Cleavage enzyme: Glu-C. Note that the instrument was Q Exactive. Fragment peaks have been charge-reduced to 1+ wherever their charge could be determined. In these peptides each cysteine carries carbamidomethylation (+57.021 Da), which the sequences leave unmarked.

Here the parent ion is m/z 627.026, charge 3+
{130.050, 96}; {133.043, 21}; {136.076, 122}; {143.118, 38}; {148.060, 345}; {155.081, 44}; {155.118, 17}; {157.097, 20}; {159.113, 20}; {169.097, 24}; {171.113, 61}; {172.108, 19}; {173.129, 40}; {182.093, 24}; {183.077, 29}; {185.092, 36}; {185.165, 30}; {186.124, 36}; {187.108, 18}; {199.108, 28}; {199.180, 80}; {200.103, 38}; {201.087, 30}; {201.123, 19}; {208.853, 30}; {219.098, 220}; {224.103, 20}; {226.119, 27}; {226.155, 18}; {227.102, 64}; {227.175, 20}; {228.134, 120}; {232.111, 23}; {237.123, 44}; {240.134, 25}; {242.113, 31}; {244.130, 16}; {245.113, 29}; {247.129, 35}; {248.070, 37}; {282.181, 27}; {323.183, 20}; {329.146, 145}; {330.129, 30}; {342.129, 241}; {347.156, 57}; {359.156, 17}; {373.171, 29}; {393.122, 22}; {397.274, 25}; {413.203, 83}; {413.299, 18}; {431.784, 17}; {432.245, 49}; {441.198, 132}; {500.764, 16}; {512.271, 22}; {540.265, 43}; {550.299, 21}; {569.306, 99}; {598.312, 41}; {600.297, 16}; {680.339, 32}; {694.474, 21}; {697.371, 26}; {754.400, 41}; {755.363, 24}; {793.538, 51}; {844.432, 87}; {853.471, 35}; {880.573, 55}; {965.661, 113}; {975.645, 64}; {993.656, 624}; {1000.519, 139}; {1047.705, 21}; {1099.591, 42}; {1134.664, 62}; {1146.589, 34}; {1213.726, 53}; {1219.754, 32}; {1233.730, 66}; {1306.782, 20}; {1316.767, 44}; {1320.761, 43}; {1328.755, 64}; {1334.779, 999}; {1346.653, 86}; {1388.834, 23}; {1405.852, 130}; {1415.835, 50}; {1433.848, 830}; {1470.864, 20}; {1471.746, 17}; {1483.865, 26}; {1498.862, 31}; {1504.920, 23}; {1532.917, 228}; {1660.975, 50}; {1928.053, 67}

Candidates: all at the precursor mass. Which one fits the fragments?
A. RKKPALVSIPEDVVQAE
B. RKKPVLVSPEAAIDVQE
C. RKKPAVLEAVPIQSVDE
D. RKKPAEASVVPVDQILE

Option A, RKKPALVSIPEDVVQAE.

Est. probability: 99%
Assignments: 148.060 (y1) | 219.098 (y2) | 347.156 (y3) | 413.299 (b3) | 694.474 (b6) | 793.538 (b7) | 397.274 (b7++) | 880.573 (b8) | 993.656 (b9) | 1219.754 (b11) | 1334.779 (b12) | 1433.848 (b13) | 1532.917 (b14) | 1660.975 (b15) | 130.050 (y1-H2O) | 201.087 (y2-H2O) | 329.146 (y3-H2O) | 330.129 (y3-NH3) | 853.471 (y16-NH3++) | 431.784 (b8-H2O++) | 975.645 (b9-H2O) | 1316.767 (b12-H2O) | 1415.835 (b13-H2O) | 965.661 (a9) | 1306.782 (a12) | 1405.852 (a13) | 1504.920 (a14) | 159.113 (internal VS-CO) | 169.097 (internal PA) | 172.108 (internal QA-CO) | 173.129 (internal SI-CO) | 187.108 (internal VS) | 199.108 (internal PE-CO) | 200.103 (internal QA) | 201.123 (internal SI) | 226.155 (internal KP) | 227.102 (internal PE) | 228.134 (internal VQ) | 282.181 (internal PAL) | 342.129 (internal PED) | 441.198 (internal PEDV) | 540.265 (internal PEDVV)